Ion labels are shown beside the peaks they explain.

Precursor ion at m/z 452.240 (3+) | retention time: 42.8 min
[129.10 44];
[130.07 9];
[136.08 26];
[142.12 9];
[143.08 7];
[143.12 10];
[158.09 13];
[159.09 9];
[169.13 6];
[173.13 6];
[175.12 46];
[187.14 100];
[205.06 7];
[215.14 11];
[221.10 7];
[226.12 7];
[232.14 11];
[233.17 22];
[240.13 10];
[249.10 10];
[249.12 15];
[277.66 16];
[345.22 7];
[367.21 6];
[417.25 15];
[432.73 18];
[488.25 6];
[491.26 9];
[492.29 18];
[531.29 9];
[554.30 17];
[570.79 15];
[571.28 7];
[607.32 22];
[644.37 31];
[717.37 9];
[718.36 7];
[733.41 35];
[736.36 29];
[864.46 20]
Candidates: no reliable match

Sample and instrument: Species sampled: Homo sapiens. Sample details: material: lens fiber cells; extract: urea-insoluble fraction; lens region: cortex. The peptides come from proteins digested with trypsin. Acquisition: HCD on Q Exactive.